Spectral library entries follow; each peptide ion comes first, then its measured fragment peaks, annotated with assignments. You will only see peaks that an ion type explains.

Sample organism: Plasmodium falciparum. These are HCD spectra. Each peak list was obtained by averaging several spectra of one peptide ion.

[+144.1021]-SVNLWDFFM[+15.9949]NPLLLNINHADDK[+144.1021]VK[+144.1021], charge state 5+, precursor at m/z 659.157
pic 110.0715 / 34 (imm. H)
pic 159.0919 / 77 (imm. W)
pic 183.1497 / 31 (PL-CO internal)
pic 211.1443 / 34 (PL internal)
pic 228.1349 / 18 (NL internal)
pic 262.0858 / 19 (M[+15.9949]N internal)
pic 291.2158 / 48 (y1)
pic 324.2288 / 16 (PLL internal)
pic 331.7467 / 18 (y3 2+)
pic 445.2542 / 74 (b3)
pic 482.2892 / 16 (y6 2+)
pic 530.3437 / 25 (a4)
pic 550.8187 / 19 (y7 2+)
pic 558.3380 / 94 (b4)
pic 607.8413 / 28 (y8 2+)
pic 626.7098 / 20 (y14 3+)
pic 662.4828 / 26 (y3)
pic 664.3859 / 17 (y9 2+)
pic 721.4063 / 42 (y10 2+)
pic 777.9483 / 57 (y11 2+)
pic 834.4902 / 34 (y12 2+)
pic 859.4457 / 100 (b6)
pic 939.5592 / 31 (y14 2+)
pic 963.5756 / 20 (y6)
pic 1006.5130 / 33 (b7)
Assignment confidence: secure, 99%

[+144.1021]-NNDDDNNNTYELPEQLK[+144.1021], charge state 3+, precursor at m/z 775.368
pic 102.0554 / 11 (imm. E)
pic 136.0762 / 72 (imm. Y)
pic 145.1085 / 17 (whole tag)
pic 227.1038 / 14 (PE internal)
pic 229.0943 / 18 (NN internal)
pic 230.0782 / 10 (ND internal)
pic 259.1532 / 13 (b1)
pic 291.2162 / 100 (y1)
pic 293.1145 / 12 (YE internal)
pic 355.1632 / 23 (PEQ internal)
pic 379.7319 / 21 (y5 2+)
pic 404.3011 / 39 (y2)
pic 488.2248 / 18 (b3)
pic 515.3334 / 16 (y3-NH3)
pic 532.3602 / 15 (y3)
pic 603.2478 / 14 (b4)
pic 661.4039 / 13 (y4)
pic 758.4572 / 87 (y5)
pic 871.5425 / 13 (y6)
pic 946.3657 / 15 (b7)
Assignment confidence: secure, 99%

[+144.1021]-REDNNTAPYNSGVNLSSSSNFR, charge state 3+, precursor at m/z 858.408
pic 136.0756 / 24 (imm. Y)
pic 145.1085 / 10 (whole tag)
pic 233.1284 / 18 (PY-CO internal)
pic 261.1226 / 8 (PY internal)
pic 273.1431 / 9 (b3 2+)
pic 375.1657 / 12 (PYN internal)
pic 387.1865 / 21 (b5 2+)
pic 428.7047 / 54 (b6-H2O 2+)
pic 437.7105 / 13 (b6 2+)
pic 464.2239 / 18 (b7-H2O 2+)
pic 473.2279 / 23 (b7 2+)
pic 521.7550 / 12 (b8 2+)
pic 523.2611 / 14 (y4)
pic 545.2801 / 41 (b3)
pic 603.2870 / 13 (b9 2+)
pic 610.2938 / 26 (y5)
pic 659.3203 / 10 (b4)
pic 660.3066 / 17 (b10 2+)
pic 697.3264 / 45 (y6)
pic 703.8259 / 10 (b11 2+)
pic 723.3289 / 12 (b12-H2O 2+)
pic 732.3342 / 18 (b12 2+)
pic 773.3658 / 11 (b5)
pic 784.3580 / 100 (y7)
pic 814.8893 / 13 (y15 2+)
pic 830.3814 / 11 (b14-NH3 2+)
pic 838.8912 / 17 (b14 2+)
pic 846.4176 / 8 (a6)
pic 856.4046 / 9 (b6-H2O)
pic 874.4150 / 13 (b6)
pic 897.4429 / 30 (y8)
pic 917.4569 / 25 (a7)
pic 927.4396 / 12 (b7-H2O)
pic 945.4496 / 78 (b7)
pic 1011.4851 / 42 (y9)
Assignment confidence: secure, 99%

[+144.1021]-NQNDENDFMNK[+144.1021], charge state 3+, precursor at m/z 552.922
pic 104.0525 / 15 (imm. M)
pic 230.0761 / 9 (ND internal)
pic 259.1508 / 7 (b1)
pic 291.2137 / 32 (y1)
pic 387.2130 / 10 (b2)
pic 388.2303 / 14 (y2-NH3)
pic 405.2558 / 100 (y2)
pic 501.2510 / 14 (b3)
pic 536.2971 / 96 (y3)
pic 616.2776 / 38 (b4)
pic 683.3652 / 25 (y4)
pic 745.3185 / 39 (b5)
pic 798.3886 / 9 (y5)
pic 859.3637 / 11 (b6)
pic 957.3634 / 15 (b7-NH3)
pic 974.3895 / 93 (b7)
pic 1121.4630 / 15 (b8)
Assignment confidence: secure, 99%

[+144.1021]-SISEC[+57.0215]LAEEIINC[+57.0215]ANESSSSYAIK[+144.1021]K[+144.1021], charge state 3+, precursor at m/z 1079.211
pic 133.0432 / 12 (imm. C(cam))
pic 136.0759 / 30 (imm. Y)
pic 145.1082 / 32 (whole tag)
pic 201.0876 / 15 (AE internal)
pic 228.1346 / 12 (IN internal)
pic 232.1405 / 18 (b1)
pic 244.0932 / 13 (NE internal)
pic 259.0927 / 15 (EE internal)
pic 275.0814 / 13 (NC[+57.0215] internal)
pic 291.2151 / 100 (y1)
pic 330.1297 / 11 (AEE internal)
pic 345.2260 / 15 (b2)
pic 561.3021 / 26 (b4)
pic 563.4133 / 49 (y2)
pic 676.4978 / 18 (y3)
pic 721.3325 / 37 (b5)
pic 747.5363 / 18 (y4)
pic 834.4164 / 33 (b6)
pic 905.4537 / 30 (b7)
pic 1034.4967 / 22 (b8)
pic 1163.5392 / 33 (b9)
pic 1258.7377 / 11 (y9)
Assignment confidence: secure, 99%